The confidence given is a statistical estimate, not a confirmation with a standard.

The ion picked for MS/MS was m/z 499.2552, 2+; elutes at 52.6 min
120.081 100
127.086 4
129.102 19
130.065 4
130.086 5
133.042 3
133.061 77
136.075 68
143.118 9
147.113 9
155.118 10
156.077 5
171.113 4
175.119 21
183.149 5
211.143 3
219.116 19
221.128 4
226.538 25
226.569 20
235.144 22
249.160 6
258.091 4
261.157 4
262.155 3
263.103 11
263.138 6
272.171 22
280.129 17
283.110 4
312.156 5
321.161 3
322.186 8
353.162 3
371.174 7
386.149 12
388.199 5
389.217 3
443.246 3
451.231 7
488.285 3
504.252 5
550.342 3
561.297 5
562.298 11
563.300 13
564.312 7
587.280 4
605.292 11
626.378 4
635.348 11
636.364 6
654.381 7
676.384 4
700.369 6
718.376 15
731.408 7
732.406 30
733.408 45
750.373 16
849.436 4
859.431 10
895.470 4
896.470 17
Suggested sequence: KM(ox)IDTLFN - very strong, 99%
Calculated mass: 996.4950 Da
Mass error: +0.8 ppm
Backbone bonds with an ion: 5 of 7
Protein: ABC-type dipeptide transport system, periplasmic component (Ferpe_1837, H9UEE5)
Protein positions: 338-345
Precursor neutral mass: 996.496 Da
Peptide ends: one end was not made by the enzyme
Peak annotations: 120.08 = imm(F), 133.06 = y1, 263.10 = y2-NH3, 280.13 = y2, 389.22 = b3, 443.25 = internal IDTL, 504.25 = b4, 587.28 = b5-H2O, 605.29 = b5, 654.38 = b6-CH4SO, 700.37 = b6-H2O, 718.38 = b6

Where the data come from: organism=Fervidobacterium pennivorans DSM 9078. Digestion enzyme: trypsin. Spectra were acquired on Orbitrap Exploris 480.